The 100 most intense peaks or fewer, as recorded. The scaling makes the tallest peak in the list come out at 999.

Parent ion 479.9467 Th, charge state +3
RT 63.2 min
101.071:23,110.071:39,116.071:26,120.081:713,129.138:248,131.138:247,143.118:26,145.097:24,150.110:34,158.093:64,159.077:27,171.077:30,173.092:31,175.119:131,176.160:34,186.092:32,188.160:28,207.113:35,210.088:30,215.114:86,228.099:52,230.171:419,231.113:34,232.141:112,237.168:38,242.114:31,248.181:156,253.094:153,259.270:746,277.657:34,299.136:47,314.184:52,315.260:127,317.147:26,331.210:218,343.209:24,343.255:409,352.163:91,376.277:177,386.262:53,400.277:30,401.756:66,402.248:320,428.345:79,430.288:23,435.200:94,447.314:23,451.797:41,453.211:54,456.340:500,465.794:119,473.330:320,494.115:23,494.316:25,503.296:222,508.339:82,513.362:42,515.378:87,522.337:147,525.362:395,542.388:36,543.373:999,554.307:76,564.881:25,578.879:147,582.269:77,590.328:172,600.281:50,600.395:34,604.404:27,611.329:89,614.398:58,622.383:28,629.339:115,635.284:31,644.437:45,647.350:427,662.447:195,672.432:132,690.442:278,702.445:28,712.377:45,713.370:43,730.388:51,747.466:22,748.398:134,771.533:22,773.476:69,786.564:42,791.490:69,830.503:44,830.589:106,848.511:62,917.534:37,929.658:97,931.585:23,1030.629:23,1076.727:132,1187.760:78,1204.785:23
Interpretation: [+229.1629]-LISFTGSTAVGR
Estimated confidence: 99%
Also possible: none
Calculated monoisotopic mass: 1436.8190 Da
Mass error: -0.5 ppm
Bonds covered: 11 of 11
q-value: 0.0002
From protein: Putative aldehyde dehydrogenase AldY (aldY, P94358)
Observed mass: 1436.818 Da
Residues the ladder does not order: none
Identified fragments: Imm-F at 120.081; tag reporter at 129.138; tag reporter at 131.138; TA-CO internal at 145.097; y1-NH3 at 158.093; TG internal at 159.077; TA internal at 173.092; y1 at 175.119; y2-NH3 at 215.114; whole tag at 230.171; y2 at 232.141; y3-NH3 at 314.184; a1 at 315.260; GSTA internal at 317.147; y3 at 331.210; b1 at 343.255; y4 at 402.248; a2 at 428.345; b2 at 456.340; y5 at 503.296; a3 at 515.378; b3-H2O at 525.362; b3 at 543.373; y6 at 590.328; y7-H2O at 629.339; y7 at 647.350; a4 at 662.447; b4-H2O at 672.432; b4 at 690.442; y8-H2O at 730.388; y8 at 748.398; b5-H2O at 773.476; b5 at 791.490; b6-H2O at 830.503; b6 at 848.511; b7-H2O at 917.534

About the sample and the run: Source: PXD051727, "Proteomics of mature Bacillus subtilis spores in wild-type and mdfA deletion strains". Material from Bacillus subtilis PY79 was analysed. Sample details: strain: PY79; material: mature spores; extract: high pH reversed-phase peptide fraction; fraction: 8. Digestion was done with trypsin. Run on Orbitrap Fusion.